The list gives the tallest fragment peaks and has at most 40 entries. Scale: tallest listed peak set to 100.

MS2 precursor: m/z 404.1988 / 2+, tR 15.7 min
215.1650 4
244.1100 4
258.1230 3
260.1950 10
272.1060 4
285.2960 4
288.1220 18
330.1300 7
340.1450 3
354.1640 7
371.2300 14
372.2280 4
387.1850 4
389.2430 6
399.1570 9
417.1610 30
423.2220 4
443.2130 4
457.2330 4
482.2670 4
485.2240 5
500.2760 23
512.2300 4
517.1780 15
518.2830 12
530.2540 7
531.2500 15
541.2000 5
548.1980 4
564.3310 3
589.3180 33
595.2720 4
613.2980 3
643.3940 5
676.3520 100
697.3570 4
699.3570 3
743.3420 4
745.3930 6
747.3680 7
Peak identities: 260.1950 (y2), 389.2430 (y3), 518.2830 (y4), 589.3180 (y5), 676.3520 (y6), 548.1980 (b5), 371.2300 (y3-H2O), 500.2760 (y4-H2O), 272.1060 (b3-H2O), 330.1300 (AEE internal), 417.1610 (SAEE internal), 443.2130 (AEEL internal)
Leading candidate: MSAEELK - very high
Chemical formula: C33H58N8O13S; Theoretical neutral mass: 806.3844 Da; Precursor error: -1.7 ppm; Cleavages seen: 5 of 6; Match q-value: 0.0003; From protein: DUF4294 domain-containing protein (SAMN05444388_1212, A0A1M5VXC2); Position in protein: 57-63; Neutral mass: 806.383 Da; Residues whose order the peaks leave open: L6-K7

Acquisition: The sample is from Flavobacterium johnsoniae. Proteolysis was carried out with trypsin. Measured on timsTOF Pro.